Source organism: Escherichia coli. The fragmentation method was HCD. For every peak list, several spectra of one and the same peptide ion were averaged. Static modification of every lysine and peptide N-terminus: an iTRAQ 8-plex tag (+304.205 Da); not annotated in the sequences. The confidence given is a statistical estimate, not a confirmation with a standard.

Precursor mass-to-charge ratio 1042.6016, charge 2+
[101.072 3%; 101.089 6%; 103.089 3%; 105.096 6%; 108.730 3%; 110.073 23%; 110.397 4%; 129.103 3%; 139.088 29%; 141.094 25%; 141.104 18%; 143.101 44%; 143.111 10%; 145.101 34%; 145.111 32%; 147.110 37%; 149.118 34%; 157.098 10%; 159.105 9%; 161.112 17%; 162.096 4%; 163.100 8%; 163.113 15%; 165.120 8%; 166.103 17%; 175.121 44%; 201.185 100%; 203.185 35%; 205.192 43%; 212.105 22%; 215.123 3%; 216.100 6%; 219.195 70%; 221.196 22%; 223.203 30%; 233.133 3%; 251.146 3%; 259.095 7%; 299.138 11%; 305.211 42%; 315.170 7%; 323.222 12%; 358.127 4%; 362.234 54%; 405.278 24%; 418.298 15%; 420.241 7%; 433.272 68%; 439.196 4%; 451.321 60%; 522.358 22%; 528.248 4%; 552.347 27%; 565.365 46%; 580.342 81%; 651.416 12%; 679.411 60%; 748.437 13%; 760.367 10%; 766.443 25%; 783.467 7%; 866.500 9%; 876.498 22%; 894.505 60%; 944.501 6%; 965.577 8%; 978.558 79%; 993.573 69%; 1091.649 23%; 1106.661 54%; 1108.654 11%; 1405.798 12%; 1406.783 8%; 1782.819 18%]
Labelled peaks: {"451.32": "y1", "522.36": "y2", "978.56": "y7", "1091.65": "y8", "1405.80": "y11", "362.23": "b1", "433.27": "b2", "580.34": "b3", "679.41": "b4", "766.44": "b5", "894.51": "b6", "993.57": "b7", "1106.66": "b8", "748.44": "b5-H2O", "876.50": "b6-H2O", "405.28": "a2", "552.35": "a3", "651.42": "a4", "866.50": "a6", "965.58": "a7", "212.11": "internal PN", "216.10": "internal SQ", "299.14": "internal PNS", "315.17": "internal VSQ", "528.25": "internal PNSSAA", "101.07": "immonium Q", "305.21": "whole tag", "1406.78": "y11 13C"}
Top candidate: GAFVSQVLPNSSAAK
Confidence: very high, 99%
Mods: only the fixed ones | Bonds covered: 10 of 14 | Protein match: Periplasmic serine endoprotease DegP (degP, P0C0V0) | Position in protein: 313-327 | Taxon: Escherichia coli